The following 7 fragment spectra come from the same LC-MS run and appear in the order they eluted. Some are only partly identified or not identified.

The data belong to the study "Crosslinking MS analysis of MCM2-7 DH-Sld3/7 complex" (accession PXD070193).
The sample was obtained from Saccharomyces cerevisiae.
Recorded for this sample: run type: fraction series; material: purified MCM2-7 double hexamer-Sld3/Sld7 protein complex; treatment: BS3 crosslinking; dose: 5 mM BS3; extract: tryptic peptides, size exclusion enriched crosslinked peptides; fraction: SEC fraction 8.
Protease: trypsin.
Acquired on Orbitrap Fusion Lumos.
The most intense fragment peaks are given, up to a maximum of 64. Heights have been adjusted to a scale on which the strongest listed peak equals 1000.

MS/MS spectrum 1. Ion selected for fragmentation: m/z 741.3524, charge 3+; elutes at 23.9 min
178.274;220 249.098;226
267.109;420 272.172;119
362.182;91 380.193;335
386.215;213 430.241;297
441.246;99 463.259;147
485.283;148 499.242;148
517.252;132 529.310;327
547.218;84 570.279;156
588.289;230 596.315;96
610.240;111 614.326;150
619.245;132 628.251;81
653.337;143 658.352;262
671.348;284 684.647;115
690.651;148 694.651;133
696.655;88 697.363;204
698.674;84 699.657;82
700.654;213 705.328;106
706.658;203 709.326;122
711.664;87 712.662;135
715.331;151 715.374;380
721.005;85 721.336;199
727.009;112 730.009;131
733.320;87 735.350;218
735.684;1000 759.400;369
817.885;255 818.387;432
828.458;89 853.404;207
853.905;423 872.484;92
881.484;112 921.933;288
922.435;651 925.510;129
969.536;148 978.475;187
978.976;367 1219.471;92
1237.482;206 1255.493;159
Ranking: {"EHLHAPEEGSSGPLTEVGTPR + a sodium ion in place of a proton (+21.982 Da) (site open)": "90%"}
Explained peaks:
178.274;220(?) 249.098;226(b2-H2O)
267.109;420(b2) 272.172;119(y2)
362.182;91(b3-H2O) 380.193;335(b3)
386.215;213(?) 430.241;297(y4)
441.246;99(?) 463.259;147(?)
485.283;148(?) 499.242;148(b4-H2O)
517.252;132(b4) 529.310;327(y5)
547.218;84(?) 570.279;156(b5-H2O)
588.289;230(b5) 596.315;96(?)
610.240;111(?) 614.326;150(?)
619.245;132(?) 628.251;81(?)
653.337;143(?) 658.352;262(y6)
671.348;284(?) 684.647;115(?)
690.651;148(?) 694.651;133(?)
696.655;88(?) 697.363;204(?)
698.674;84(?) 699.657;82(?)
700.654;213(?) 705.328;106(?)
706.658;203(?) 709.326;122(?)
711.664;87(?) 712.662;135(?)
715.331;151(?) 715.374;380(?)
721.005;85(?) 721.336;199(?)
727.009;112(?) 730.009;131(?)
733.320;87(?) 735.350;218(p-H2O(3+))
735.684;1000(p-NH3(3+)) 759.400;369(y7)
817.885;255(y16(2+)) 818.387;432(y16(2+)+i)
828.458;89(?) 853.404;207(y17(2+))
853.905;423(y17(2+)+i) 872.484;92(y8)
881.484;112(?) 921.933;288(y18(2+))
922.435;651(?) 925.510;129(?)
969.536;148(y9) 978.475;187(y19(2+))
978.976;367(y19(2+)+i) 1219.471;92(?)
1237.482;206(?) 1255.493;159(?)

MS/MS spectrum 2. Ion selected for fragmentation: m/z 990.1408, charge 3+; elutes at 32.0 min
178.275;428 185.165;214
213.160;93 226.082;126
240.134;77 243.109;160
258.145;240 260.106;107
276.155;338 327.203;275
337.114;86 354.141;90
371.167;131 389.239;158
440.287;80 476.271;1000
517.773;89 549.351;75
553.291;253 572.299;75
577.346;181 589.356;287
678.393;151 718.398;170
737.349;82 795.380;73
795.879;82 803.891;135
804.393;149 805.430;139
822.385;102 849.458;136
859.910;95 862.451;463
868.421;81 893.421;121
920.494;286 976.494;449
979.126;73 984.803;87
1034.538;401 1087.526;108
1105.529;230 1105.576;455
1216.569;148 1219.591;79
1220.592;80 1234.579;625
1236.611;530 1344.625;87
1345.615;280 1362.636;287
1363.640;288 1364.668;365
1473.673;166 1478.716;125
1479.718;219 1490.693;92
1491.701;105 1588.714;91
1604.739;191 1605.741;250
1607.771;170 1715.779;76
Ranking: {"VINIHTGNANAMQNQQEENGSEISIEK": "99%"}
Chemical formula: C121H198N38O47S; Error: +0.5 ppm; Intensity explained: 86%; Bond coverage: 23 of 26; Residues whose order the peaks leave open: V1-I2, G7-N8, E26-K27
Explained peaks:
178.275;428(?) 185.165;214(a2)
213.160;93(b2) 226.082;126(?)
240.134;77(?) 243.109;160(int QN)
258.145;240(y2-H2O) 260.106;107(int MQ)
276.155;338(y2) 327.203;275(b3)
337.114;86(?) 354.141;90(?)
371.167;131(int QNQ) 389.239;158(y3)
440.287;80(b4) 476.271;1000(y4)
517.773;89(b10(2+)) 549.351;75(a5)
553.291;253(b11(2+)) 572.299;75(?)
577.346;181(b5) 589.356;287(y5)
678.393;151(b6) 718.398;170(y6)
737.349;82(?) 795.380;73(b15-NH3(2+))
795.879;82(b15-NH3(2+)+i) 803.891;135(b15(2+))
804.393;149(b15(2+)+i) 805.430;139(y7)
822.385;102(?) 849.458;136(b8)
859.910;95(?) 862.451;463(y8)
868.421;81(?) 893.421;121(?)
920.494;286(b9) 976.494;449(y9)
979.126;73(?) 984.803;87(?)
1034.538;401(b10) 1087.526;108(y10-H2O)
1105.529;230(y10) 1105.576;455(b11)
1216.569;148(y11-H2O) 1219.591;79(b12-NH3)
1220.592;80(b12-NH3+i) 1234.579;625(y11)
1236.611;530(b12) 1344.625;87(y12-H2O)
1345.615;280(y12-NH3) 1362.636;287(y12)
1363.640;288(y12+i) 1364.668;365(b13)
1473.673;166(y13-NH3) 1478.716;125(b14)
1479.718;219(b14+i) 1490.693;92(y13)
1491.701;105(y13+i) 1588.714;91(?)
1604.739;191(y14) 1605.741;250(y14+i)
1607.771;170(?) 1715.779;76(y15-NH3)

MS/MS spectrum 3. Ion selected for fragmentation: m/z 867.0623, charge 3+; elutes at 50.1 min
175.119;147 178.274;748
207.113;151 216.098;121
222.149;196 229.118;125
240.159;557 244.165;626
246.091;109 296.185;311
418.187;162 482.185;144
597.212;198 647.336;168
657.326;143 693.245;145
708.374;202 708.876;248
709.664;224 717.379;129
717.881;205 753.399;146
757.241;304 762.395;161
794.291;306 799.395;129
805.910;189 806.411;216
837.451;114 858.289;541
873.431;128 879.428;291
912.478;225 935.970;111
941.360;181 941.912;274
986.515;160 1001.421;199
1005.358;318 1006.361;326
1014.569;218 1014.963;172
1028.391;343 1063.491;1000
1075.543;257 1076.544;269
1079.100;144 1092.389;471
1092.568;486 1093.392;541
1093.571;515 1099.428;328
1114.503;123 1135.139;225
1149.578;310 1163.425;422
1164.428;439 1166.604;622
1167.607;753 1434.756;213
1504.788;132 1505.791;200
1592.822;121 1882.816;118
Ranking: {"LDMNPPDMKGESK[Acetyl]INDYYSDPK": "30%", "LDMNPPDMK[Acetyl]GESKINDYYSDPK": "10%", "none of these": "60%"}
Explained peaks (top candidate):
175.119;147(?) 178.274;748(?)
207.113;151(?) 216.098;121(?)
222.149;196(?) 229.118;125(b2)
240.159;557(?) 244.165;626(y2)
246.091;109(?) 296.185;311(?)
418.187;162(?) 482.185;144(?)
597.212;198(?) 647.336;168(?)
657.326;143(?) 693.245;145(?)
708.374;202(?) 708.876;248(?)
709.664;224(?) 717.379;129(?)
717.881;205(?) 753.399;146(?)
757.241;304(?) 762.395;161(?)
794.291;306(?) 799.395;129(?)
805.910;189(?) 806.411;216(?)
837.451;114(?) 858.289;541(?)
873.431;128(?) 879.428;291(?)
912.478;225(?) 935.970;111(?)
941.360;181(?) 941.912;274(?)
986.515;160(?) 1001.421;199(y8)
1005.358;318(?) 1006.361;326(?)
1014.569;218(?) 1014.963;172(y17(2+))
1028.391;343(?) 1063.491;1000(y18(2+))
1075.543;257(?) 1076.544;269(?)
1079.100;144(?) 1092.389;471(?)
1092.568;486(?) 1093.392;541(?)
1093.571;515(?) 1099.428;328(?)
1114.503;123(y9) 1135.139;225(?)
1149.578;310(?) 1163.425;422(?)
1164.428;439(?) 1166.604;622(?)
1167.607;753(?) 1434.756;213(?)
1504.788;132(?) 1505.791;200(?)
1592.822;121(?) 1882.816;118(?)

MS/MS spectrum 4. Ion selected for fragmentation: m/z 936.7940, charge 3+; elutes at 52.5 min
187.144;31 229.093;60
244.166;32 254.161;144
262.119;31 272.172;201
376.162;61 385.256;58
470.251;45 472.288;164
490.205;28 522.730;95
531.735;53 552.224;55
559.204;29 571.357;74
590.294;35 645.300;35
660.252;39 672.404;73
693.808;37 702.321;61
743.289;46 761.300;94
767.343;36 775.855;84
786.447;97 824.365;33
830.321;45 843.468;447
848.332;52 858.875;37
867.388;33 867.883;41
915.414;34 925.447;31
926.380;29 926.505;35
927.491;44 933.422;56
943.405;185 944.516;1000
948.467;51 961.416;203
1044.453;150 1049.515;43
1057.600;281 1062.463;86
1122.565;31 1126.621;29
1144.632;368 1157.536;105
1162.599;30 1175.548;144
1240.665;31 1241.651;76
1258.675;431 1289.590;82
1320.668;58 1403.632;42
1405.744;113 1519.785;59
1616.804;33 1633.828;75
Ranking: {"NC[Trioxidation]RHTTSITINNFNSITGNTVSLPR": "85%", "none of these": "15%"}
Chemical formula: C115H190N38O42S; Error: -0.7 ppm; Intensity explained: 92%; Bond coverage: 20 of 24; Residues whose order the peaks leave open: N1-H4, P24-R25
Explained peaks:
187.144;31(?) 229.093;60(int NN)
244.166;32(?) 254.161;144(y2-H2O)
262.119;31(int NF) 272.172;201(y2)
376.162;61(int NNF) 385.256;58(y3)
470.251;45(?) 472.288;164(y4)
490.205;28(int NNFN) 522.730;95(b9-H2O(2+))
531.735;53(b9(2+)) 552.224;55(?)
559.204;29(b4) 571.357;74(y5)
590.294;35(?) 645.300;35(b11(2+))
660.252;39(b5) 672.404;73(y6)
693.808;37(b12-NH3(2+)) 702.321;61(b12(2+))
743.289;46(b6-H2O) 761.300;94(b6)
767.343;36(b13-NH3(2+)) 775.855;84(b13(2+))
786.447;97(y7) 824.365;33(b14-NH3(2+))
830.321;45(b7-H2O) 843.468;447(y8)
848.332;52(b7) 858.875;37(?)
867.388;33(b15-H2O(2+)) 867.883;41(b15-NH3(2+))
915.414;34(?) 925.447;31(?)
926.380;29(?) 926.505;35(y9-H2O)
927.491;44(y9-NH3) 933.422;56(a8)
943.405;185(b8-H2O) 944.516;1000(y9)
948.467;51(?) 961.416;203(b8)
1044.453;150(b9-H2O) 1049.515;43(?)
1057.600;281(y10) 1062.463;86(b9)
1122.565;31(?) 1126.621;29(y11-H2O)
1144.632;368(y11) 1157.536;105(b10-H2O)
1162.599;30(?) 1175.548;144(b10)
1240.665;31(y12-H2O) 1241.651;76(y12-NH3)
1258.675;431(y12) 1289.590;82(b11)
1320.668;58(?) 1403.632;42(b12)
1405.744;113(y13) 1519.785;59(y14)
1616.804;33(y15-NH3) 1633.828;75(y15)

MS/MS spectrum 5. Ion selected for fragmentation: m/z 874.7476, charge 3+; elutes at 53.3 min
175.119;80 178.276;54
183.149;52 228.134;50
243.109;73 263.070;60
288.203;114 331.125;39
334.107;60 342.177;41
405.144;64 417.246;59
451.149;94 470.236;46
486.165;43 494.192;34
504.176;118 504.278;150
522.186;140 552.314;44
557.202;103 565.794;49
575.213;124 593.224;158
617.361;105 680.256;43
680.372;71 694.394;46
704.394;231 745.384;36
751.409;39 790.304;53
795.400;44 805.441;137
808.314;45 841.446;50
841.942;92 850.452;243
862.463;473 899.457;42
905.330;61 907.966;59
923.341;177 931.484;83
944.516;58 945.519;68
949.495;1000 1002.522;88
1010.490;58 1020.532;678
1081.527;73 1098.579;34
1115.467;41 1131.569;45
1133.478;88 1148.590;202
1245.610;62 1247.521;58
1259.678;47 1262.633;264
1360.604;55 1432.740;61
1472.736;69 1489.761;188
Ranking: {"STM[Oxidation]DAASQDPIGGLNQASGTSLSEIR": "99%"}
Chemical formula: C105H176N32O44S; Error: -1.1 ppm; Intensity explained: 88%; Bond coverage: 21 of 25; Residues whose order the peaks leave open: S1-D4, P10-I11
Explained peaks:
175.119;80(y1) 178.276;54(?)
183.149;52(?) 228.134;50(int LN)
243.109;73(int NQ) 263.070;60(int M[Oxidation]D)
288.203;114(y2) 331.125;39(int SQD)
334.107;60(int M[Oxidation]DA) 342.177;41(int GGLN)
405.144;64(int M[Oxidation]DAA) 417.246;59(y3)
451.149;94(b4) 470.236;46(?)
486.165;43(?) 494.192;34(a5)
504.176;118(b5-H2O) 504.278;150(y4)
522.186;140(b5) 552.314;44(int PIGGLN)
557.202;103(?) 565.794;49(y11-H2O(2+))
575.213;124(b6-H2O) 593.224;158(b6)
617.361;105(y5) 680.256;43(b7)
680.372;71(?) 694.394;46(?)
704.394;231(y6) 745.384;36(y15(2+))
751.409;39(?) 790.304;53(b8-H2O)
795.400;44(?) 805.441;137(y7)
808.314;45(b8) 841.446;50(y17-H2O(2+))
841.942;92(y17-NH3(2+)) 850.452;243(y17(2+))
862.463;473(y8) 899.457;42(y18-NH3(2+))
905.330;61(b9-H2O) 907.966;59(y18(2+))
923.341;177(b9) 931.484;83(y9-H2O)
944.516;58(?) 945.519;68(?)
949.495;1000(y9) 1002.522;88(y10-H2O)
1010.490;58(?) 1020.532;678(y10)
1081.527;73(?) 1098.579;34(?)
1115.467;41(b11-H2O) 1131.569;45(y11-NH3)
1133.478;88(b11) 1148.590;202(y11)
1245.610;62(y12-NH3) 1247.521;58(b13)
1259.678;47(?) 1262.633;264(y12)
1360.604;55(b14) 1432.740;61(y14)
1472.736;69(y15-NH3) 1489.761;188(y15)

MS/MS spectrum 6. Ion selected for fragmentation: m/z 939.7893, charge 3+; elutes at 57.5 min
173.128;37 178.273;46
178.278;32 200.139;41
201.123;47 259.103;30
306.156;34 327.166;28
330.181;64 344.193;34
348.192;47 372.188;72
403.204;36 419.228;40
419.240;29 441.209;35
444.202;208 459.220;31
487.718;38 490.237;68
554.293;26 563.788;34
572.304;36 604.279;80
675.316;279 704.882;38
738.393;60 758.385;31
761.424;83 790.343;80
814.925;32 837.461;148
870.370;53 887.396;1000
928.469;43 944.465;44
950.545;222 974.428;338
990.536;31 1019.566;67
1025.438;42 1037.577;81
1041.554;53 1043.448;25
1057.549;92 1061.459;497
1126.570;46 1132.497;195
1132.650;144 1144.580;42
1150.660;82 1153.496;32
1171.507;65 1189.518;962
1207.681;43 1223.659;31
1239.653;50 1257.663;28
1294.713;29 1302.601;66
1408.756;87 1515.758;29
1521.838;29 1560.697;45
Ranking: {"ISFLAC[Carbamidomethyl]H[Oxidation]VISIGSNIGASSPDANSNNR": "65%", "none of these": "35%"}
Explained peaks:
173.128;37(a2) 178.273;46(?)
178.278;32(?) 200.139;41(?)
201.123;47(b2) 259.103;30(int GSN)
306.156;34(?) 327.166;28(?)
330.181;64(b3-H2O) 344.193;34(?)
348.192;47(b3) 372.188;72(int IGSN)
403.204;36(y3) 419.228;40(int SFLA)
419.240;29(?) 441.209;35(?)
444.202;208(y8(2+)) 459.220;31(?)
487.718;38(y9(2+)) 490.237;68(y4)
554.293;26(?) 563.788;34(b10-H2O(2+))
572.304;36(?) 604.279;80(y5)
675.316;279(y6) 704.882;38(?)
738.393;60(?) 758.385;31(b14(2+))
761.424;83(?) 790.343;80(y7)
814.925;32(b15(2+)) 837.461;148(?)
870.370;53(y8-NH3) 887.396;1000(y8)
928.469;43(?) 944.465;44(b8)
950.545;222(?) 974.428;338(y9)
990.536;31(?) 1019.566;67(?)
1025.438;42(?) 1037.577;81(?)
1041.554;53(?) 1043.448;25(y10-H2O)
1057.549;92(b9) 1061.459;497(y10)
1126.570;46(b10-H2O) 1132.497;195(y11)
1132.650;144(?) 1144.580;42(b10)
1150.660;82(?) 1153.496;32(?)
1171.507;65(y12-H2O) 1189.518;962(y12)
1207.681;43(?) 1223.659;31(?)
1239.653;50(b11-H2O) 1257.663;28(b11)
1294.713;29(?) 1302.601;66(y13)
1408.756;87(?) 1515.758;29(b14)
1521.838;29(?) 1560.697;45(y16)

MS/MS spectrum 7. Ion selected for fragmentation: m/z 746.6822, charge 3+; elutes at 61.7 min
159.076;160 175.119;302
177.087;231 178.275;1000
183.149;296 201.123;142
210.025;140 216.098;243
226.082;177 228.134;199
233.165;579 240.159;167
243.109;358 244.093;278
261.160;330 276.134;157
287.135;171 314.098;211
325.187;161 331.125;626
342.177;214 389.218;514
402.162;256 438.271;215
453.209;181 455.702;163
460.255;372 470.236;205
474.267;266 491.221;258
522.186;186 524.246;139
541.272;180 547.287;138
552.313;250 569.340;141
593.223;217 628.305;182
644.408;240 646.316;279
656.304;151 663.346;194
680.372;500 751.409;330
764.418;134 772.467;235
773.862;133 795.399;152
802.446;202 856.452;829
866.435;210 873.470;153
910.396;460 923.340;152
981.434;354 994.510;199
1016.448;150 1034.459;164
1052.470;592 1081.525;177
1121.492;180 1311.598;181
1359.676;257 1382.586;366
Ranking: {"LFQASTM[Oxidation]DAASQDPIGGLNQAS": "90%"}
Chemical formula: C93H148N26O36S; Error: -1.0 ppm; Intensity explained: 47%; Bond coverage: 10 of 21; Residues whose order the peaks leave open: L1-F2, T6-D8, S11-D13, P14-I15, G16-Q20, A21-S22
Explained peaks:
159.076;160(y2-H2O) 175.119;302(?)
177.087;231(y2) 178.275;1000(?)
183.149;296(?) 201.123;142(?)
210.025;140(?) 216.098;243(?)
226.082;177(?) 228.134;199(int IGG)
233.165;579(a2) 240.159;167(?)
243.109;358(?) 244.093;278(?)
261.160;330(b2) 276.134;157(?)
287.135;171(y3-H2O) 314.098;211(?)
325.187;161(int PIGG) 331.125;626(int SQD)
342.177;214(int GGLN) 389.218;514(b3)
402.162;256(y4-NH3) 438.271;215(int PIGGL)
453.209;181(?) 455.702;163(?)
460.255;372(b4) 470.236;205(?)
474.267;266(?) 491.221;258(?)
522.186;186(?) 524.246;139(?)
541.272;180(?) 547.287;138(b5)
552.313;250(int PIGGLN) 569.340;141(?)
593.223;217(?) 628.305;182(y7-H2O)
644.408;240(?) 646.316;279(y7)
656.304;151(?) 663.346;194(?)
680.372;500(?) 751.409;330(?)
764.418;134(?) 772.467;235(?)
773.862;133(?) 795.399;152(?)
802.446;202(?) 856.452;829(y9)
866.435;210(?) 873.470;153(?)
910.396;460(b8) 923.340;152(?)
981.434;354(b9) 994.510;199(?)
1016.448;150(?) 1034.459;164(b10-H2O)
1052.470;592(b10) 1081.525;177(y11-H2O)
1121.492;180(b11-H2O) 1311.598;181(?)
1359.676;257(?) 1382.586;366(b13)